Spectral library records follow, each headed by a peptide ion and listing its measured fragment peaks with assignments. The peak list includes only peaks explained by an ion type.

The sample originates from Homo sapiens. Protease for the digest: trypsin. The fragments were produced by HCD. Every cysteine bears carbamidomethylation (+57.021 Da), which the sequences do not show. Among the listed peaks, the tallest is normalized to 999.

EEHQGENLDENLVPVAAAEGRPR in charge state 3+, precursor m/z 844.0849
110.072 470 imm. H
169.134 163 VP-CO internal
197.130 139 VP internal
266.127 277 HQ internal
272.173 241 y2
378.143 458 b3-H2O
395.169 230 EHQ internal
396.152 331 b3
485.298 256 y4
506.202 331 b4-H2O
512.293 744 y10++
675.386 139 y13++
739.909 541 y14++
797.427 211 y15++
806.310 157 b7-H2O
810.416 159 y8-NH3
838.416 232 precursor-NH3+++
853.967 164 y16++
910.996 256 y17++
911.493 375 y17++ isotope
1004.023 897 y19++
1006.551 514 y10-NH3
1023.576 999 y10
1059.550 504 y20-NH3++
1068.054 218 y20++
Posterior probability: 99%

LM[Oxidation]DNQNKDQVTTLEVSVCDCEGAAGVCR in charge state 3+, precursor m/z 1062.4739
175.119 189 y1
187.145 118 TL-CO internal
215.140 112 TL internal
243.135 86 LE internal
261.127 111 b2
276.066 79 CD internal
335.150 450 y2
344.183 115 TLE internal
491.239 455 y4
543.734 95 b9-NH3++
552.245 86 b9++
562.276 240 y5
601.779 85 b10++
633.317 115 y6
690.336 626 y7
693.818 196 b12-H2O++
750.365 112 b13-H2O++
819.381 235 y8
975.420 95 b8
979.411 509 y9
1094.438 307 y10
1202.543 179 b10
1254.467 961 y11
1353.537 458 y12
1386.644 104 b12-H2O
1440.568 999 y13
1539.648 161 y14
1668.670 207 y15
Posterior probability: 99%

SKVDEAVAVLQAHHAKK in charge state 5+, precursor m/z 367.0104
102.055 109 imm. E
110.072 393 imm. H
129.102 641 y1-H2O
130.087 223 y1-NH3
143.118 999 AV-CO internal
147.113 310 y1
171.113 430 AV internal
209.103 185 AH internal
216.135 136 b2
242.150 195 LQ internal
346.203 112 y6++
401.721 374 y7-NH3++
410.232 181 y7++
430.230 135 b4
466.775 919 y8++
483.304 221 y4
516.309 335 y9++
551.828 337 y10++
559.269 217 b5
612.299 117 b6-H2O
620.365 117 y5
630.309 443 b6
691.400 294 y6
729.378 198 b7
800.419 125 b8
819.461 113 y7
Posterior probability: 99%

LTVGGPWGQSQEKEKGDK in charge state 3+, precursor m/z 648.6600
101.072 216 imm. Q
102.055 195 imm. E
129.103 999 y1-H2O
130.087 165 y1-NH3
147.113 174 y1
187.144 230 a2
197.129 219 b2-H2O
212.103 136 GGP internal
215.139 209 b2
319.163 112 y3
447.259 75 y4
758.873 111 y13++
787.384 94 y14++
815.895 178 y15++
865.432 73 y16++
1048.525 104 y9
1233.610 120 y11
Posterior probability: 90%

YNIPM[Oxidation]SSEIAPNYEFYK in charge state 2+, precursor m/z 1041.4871
129.103 36 y1-H2O
136.076 226 imm. Y
147.113 45 y1
245.096 248 PM[Oxidation] internal
250.120 48 a2
261.087 100 b2-NH3
278.114 999 b2
310.177 80 y2
332.128 120 PM[Oxidation]S internal
391.199 33 b3
457.246 134 y3
548.202 157 PM[Oxidation]SSE internal
586.288 101 y4
661.284 163 PM[Oxidation]SSEI internal
732.327 142 y5-NH3
749.349 38 y5
814.390 207 y14-CH4SO++
837.383 86 y14-H2O++
846.386 961 y14++
902.920 32 y15++
960.448 672 y7
1031.484 486 y8
1144.572 164 y9
1273.620 135 y10
1447.670 208 y12
1627.759 124 y14-CH4SO
1691.762 225 y14
Posterior probability: 99%

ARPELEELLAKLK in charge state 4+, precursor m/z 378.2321
102.055 270 imm. E
129.102 782 y1-H2O
130.086 141 y1-NH3
147.113 219 y1
185.128 153 LA internal
199.108 186 PE-CO internal
200.139 257 AK internal
211.119 999 b2-NH3
215.139 232 EL-CO internal
227.102 174 PE internal
228.146 477 b2
231.098 152 EE-CO internal
241.082 140 EE-H2O internal
242.186 82 y2-H2O
243.134 109 EL internal
259.092 154 EE internal
260.197 275 y2
313.223 144 LAK internal
325.198 107 b3
388.292 156 y3
426.245 316 a4
426.308 155 LLAK internal
454.241 844 b4
459.329 486 y4
567.325 107 b5
572.413 331 y5
685.497 114 y6
Posterior probability: 99%